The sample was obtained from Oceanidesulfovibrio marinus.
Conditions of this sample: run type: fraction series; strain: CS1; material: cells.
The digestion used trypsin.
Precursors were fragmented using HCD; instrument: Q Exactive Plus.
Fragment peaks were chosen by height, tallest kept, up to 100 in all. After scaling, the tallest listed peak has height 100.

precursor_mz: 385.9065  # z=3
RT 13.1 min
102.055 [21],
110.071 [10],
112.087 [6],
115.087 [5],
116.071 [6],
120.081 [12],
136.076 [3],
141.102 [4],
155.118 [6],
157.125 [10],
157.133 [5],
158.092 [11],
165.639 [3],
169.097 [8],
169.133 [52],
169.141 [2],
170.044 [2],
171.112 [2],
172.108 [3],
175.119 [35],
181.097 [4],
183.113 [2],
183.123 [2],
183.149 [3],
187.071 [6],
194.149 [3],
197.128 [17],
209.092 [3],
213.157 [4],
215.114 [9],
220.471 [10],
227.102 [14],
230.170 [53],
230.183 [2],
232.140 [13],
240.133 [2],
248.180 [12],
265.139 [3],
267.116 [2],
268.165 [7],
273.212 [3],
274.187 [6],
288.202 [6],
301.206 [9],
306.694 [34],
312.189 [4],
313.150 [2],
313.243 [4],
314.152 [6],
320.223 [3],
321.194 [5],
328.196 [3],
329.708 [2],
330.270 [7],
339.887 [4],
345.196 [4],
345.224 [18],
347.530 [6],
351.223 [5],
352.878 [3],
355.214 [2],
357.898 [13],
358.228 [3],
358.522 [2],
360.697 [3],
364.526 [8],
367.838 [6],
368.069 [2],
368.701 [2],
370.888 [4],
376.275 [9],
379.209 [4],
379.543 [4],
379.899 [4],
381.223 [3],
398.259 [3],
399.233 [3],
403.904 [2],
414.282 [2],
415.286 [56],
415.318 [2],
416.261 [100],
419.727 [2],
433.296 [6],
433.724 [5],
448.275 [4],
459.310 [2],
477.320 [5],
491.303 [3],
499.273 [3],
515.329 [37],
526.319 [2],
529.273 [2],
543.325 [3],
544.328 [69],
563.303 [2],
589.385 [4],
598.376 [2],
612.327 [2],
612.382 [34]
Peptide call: K[TMT6plex]GEPVAIGR [strong, 95%]
Modifications: a TMT 6/10/11-plex tag on K1
Explained intensity: 67%
Cleavages seen: 7 of 8
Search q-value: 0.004
Protein's organism: Oceanidesulfovibrio marinus
Precursor neutral mass: 1154.698 Da
Peak identities: 175.119 = y1; 232.140 = y2; 345.224 = y3; 416.261 = y4; 515.329 = y5; 612.382 = y6; 306.694 = y6(2+); 415.286 = b2; 544.328 = b3; 321.194 = b4(2+); 491.303 = b8(2+); 158.092 = y1-NH3; 215.114 = y2-NH3; 328.196 = y3-NH3; 399.233 = y4-NH3; 398.259 = b2-NH3; 526.319 = b3-H2O; 312.189 = b4-H2O(2+); 330.270 = a1; 379.899 = p-H2O(3+); 169.133 = int(PV-CO); 171.112 = int(VA); 187.071 = int(GE); 197.128 = int(PV); 209.092 = int(EP-H2O); 227.102 = int(EP); 268.165 = int(PVA); 102.055 = imm. E; 112.087 = imm. R-NH3; 230.170 = tag ion